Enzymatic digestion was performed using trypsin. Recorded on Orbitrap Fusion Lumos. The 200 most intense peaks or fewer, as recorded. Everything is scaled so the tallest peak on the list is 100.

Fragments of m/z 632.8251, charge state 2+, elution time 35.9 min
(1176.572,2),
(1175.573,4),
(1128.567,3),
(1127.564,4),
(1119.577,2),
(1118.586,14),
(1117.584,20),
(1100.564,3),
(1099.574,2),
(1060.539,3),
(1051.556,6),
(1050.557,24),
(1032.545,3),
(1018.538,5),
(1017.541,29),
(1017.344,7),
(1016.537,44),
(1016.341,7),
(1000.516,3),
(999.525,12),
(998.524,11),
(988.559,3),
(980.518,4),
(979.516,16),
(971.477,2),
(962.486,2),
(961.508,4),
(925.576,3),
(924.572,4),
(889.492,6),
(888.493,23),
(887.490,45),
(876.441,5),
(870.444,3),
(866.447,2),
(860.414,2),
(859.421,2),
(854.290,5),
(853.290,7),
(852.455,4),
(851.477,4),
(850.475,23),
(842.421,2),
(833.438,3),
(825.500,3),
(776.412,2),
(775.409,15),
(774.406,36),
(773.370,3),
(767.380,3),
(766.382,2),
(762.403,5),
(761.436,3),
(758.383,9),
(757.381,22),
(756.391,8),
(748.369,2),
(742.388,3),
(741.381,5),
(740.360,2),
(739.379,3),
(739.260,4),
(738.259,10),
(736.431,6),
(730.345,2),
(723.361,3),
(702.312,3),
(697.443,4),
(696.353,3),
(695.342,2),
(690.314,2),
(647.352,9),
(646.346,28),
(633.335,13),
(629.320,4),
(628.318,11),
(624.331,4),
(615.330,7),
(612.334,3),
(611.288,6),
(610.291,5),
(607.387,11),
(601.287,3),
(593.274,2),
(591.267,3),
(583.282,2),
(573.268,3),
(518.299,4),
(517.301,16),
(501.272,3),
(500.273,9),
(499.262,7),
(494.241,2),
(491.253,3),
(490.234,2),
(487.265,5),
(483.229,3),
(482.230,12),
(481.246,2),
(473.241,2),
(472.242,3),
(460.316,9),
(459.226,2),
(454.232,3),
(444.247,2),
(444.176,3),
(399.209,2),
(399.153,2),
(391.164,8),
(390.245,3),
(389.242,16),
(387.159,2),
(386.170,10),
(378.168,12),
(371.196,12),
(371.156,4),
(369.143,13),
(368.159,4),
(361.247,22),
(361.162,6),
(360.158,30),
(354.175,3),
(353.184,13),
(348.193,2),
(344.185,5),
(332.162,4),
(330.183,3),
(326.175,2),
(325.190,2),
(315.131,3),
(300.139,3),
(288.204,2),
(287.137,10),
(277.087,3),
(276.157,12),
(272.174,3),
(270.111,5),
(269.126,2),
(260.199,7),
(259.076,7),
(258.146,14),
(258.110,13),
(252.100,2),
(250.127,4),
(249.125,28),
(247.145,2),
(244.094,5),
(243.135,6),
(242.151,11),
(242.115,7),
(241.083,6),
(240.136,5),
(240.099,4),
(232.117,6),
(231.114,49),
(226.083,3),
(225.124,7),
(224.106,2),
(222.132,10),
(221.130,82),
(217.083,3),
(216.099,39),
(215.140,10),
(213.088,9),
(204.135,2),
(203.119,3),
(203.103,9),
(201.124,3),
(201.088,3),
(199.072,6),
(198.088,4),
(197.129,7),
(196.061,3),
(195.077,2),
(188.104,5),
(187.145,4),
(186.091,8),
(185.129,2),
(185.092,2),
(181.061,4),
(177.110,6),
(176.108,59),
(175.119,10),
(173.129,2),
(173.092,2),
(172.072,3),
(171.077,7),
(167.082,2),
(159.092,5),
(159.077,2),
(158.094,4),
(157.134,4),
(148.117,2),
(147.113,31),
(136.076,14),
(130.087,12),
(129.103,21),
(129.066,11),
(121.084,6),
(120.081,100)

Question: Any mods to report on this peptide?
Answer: No modification to report.

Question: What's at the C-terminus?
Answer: That is lysine (K).

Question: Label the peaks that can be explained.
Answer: 147.113 y1, 276.157 y2, 389.242 y3, 517.301 y4, 646.346 y5, 774.406 y6, 887.490 y7, 444.247 y7^2, 1016.537 y8, 1117.584 y9, 249.125 b2, 378.168 b3, 491.253 b4, 129.103 y1-H2O, 130.087 y1-NH3, 258.146 y2-H2O, 500.273 y4-NH3, 756.391 y6-H2O, 757.381 y6-NH3, 998.524 y8-H2O, 1099.574 y9-H2O, 1100.564 y9-NH3, 231.114 b2-H2O, 360.158 b3-H2O, 730.345 b6-H2O, 221.130 a2, 215.140 internal EI-CO, 225.124 internal EI-H2O, 240.099 internal QE-H2O, 242.151 internal IQ, 243.135 internal EI, 258.110 internal QE, 326.175 internal TEI-H2O, 344.185 internal TEI, 353.184 internal EIQ-H2O, 368.159 internal QEQ-H2O, 371.196 internal EIQ, 386.170 internal QEQ, 472.242 internal TEIQ, 120.081 imm. F, 121.084 imm. F iso1, 148.117 y1 iso1, 222.132 a2 iso1, 232.117 b2-H2O iso1, 250.127 b2 iso1, 361.162 b3-H2O iso1, 390.245 y3 iso1, 501.272 y4-NH3 iso1, 518.299 y4 iso1, 647.352 y5 iso1, 758.383 y6-NH3 iso1, 775.409 y6 iso1, 776.412 y6 iso2, 888.493 y7 iso1, 889.492 y7 iso2, 999.525 y8-H2O iso1, 1017.541 y8 iso1, 1018.538 y8 iso2, 1118.586 y9 iso1

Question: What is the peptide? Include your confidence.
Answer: FTEIQEQLEK
Certainty: 99%

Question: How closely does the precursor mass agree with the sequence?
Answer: m/z (calc) = 632.8246; error = +0.8 ppm.

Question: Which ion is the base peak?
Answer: The ion observed at m/z 120.081 is imm. F. It represents the immonium ion of phenylalanine.